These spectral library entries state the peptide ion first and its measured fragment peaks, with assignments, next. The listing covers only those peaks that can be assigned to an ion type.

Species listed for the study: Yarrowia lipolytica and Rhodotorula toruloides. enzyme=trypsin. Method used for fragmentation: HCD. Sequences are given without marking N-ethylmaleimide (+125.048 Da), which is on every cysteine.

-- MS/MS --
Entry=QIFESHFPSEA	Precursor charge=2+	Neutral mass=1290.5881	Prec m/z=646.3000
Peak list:
110.071   124 Imm-H
120.080   342 Imm-F
201.086   228 y2-H2O
214.154   586 a2
217.080   70 internal ES
224.137   96 b2-H2O
242.148   162 b2
314.132   95 internal PSE
362.673   106 b6-H2O^2+
403.182   416 y4
501.212   160 internal FESH
550.253   143 y5
592.774   229 b10-H2O^2+
637.295   999 prec-H2O^2+
724.329   136 b6-H2O
725.324   192 b6-NH3
774.340   139 y7
871.406   297 b7-H2O
872.392   360 b7-NH3
889.426   116 b7
903.385   155 y8
1050.449   710 y9
1056.467   213 b9-NH3
1185.501   113 b10-NH3
Chance of being right: 99%

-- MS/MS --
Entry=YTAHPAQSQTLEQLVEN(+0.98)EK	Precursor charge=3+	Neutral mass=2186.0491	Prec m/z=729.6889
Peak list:
110.071   143 Imm-H
129.101   105 y1-H2O
136.075   288 Imm-Y
147.111   246 y1
258.142   187 y2-H2O
276.154   594 y2
297.157   106 internal PAQ
371.191   168 internal LEQ
385.185   135 b7^2+
391.180   556 y3
473.210   227 b4
483.725   153 b9-H2O^2+
492.728   158 b9^2+
502.216   137 y4-H2O
520.226   576 y4
534.248   623 b10-H2O^2+
534.738   184 b10-NH3^2+
543.252   529 b10^2+
590.787   165 b11-H2O^2+
619.291   810 y5
655.311   165 b12-H2O^2+
664.312   140 b12^2+
719.340   152 b13-H2O^2+
723.681   156 prec-H2O^3+
732.374   473 y6
769.360   449 b7
784.893   157 b14^2+
838.383   107 b8-H2O
842.425   134 y7-H2O
843.409   279 y7-NH3
856.394   253 b8
860.434   494 y7
966.445   156 b9-H2O
971.461   250 y8-H2O
984.451   292 b9
989.476   999 y8
1067.487   439 b10-H2O
1085.501   492 b10
1102.558   389 y9
1198.581   230 b11
1203.608   307 y10
Chance of being right: 99%

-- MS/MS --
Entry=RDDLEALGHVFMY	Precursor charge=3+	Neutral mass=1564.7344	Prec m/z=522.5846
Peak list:
110.070   62 Imm-H
120.080   33 Imm-F
136.074   212 Imm-Y
167.092   11 internal GH-CO
182.080   399 y1
195.087   11 internal GH
294.155   26 internal GHV
313.120   51 y2
387.161   56 b3
441.224   17 internal GHVF
495.243   16 b9-H2O^2+
500.245   74 b4
504.247   699 b9^2+
544.775   24 b10-H2O^2+
553.782   842 b10^2+
618.310   24 b11-H2O^2+
627.316   999 b11^2+
629.287   109 b5
672.326   13 a6
692.836   198 b12^2+
700.324   105 b6
753.336   33 y6
813.408   36 b7
866.418   23 y7
870.428   132 b8
937.457   25 y8
1007.489   40 b9
Chance of being right: 99%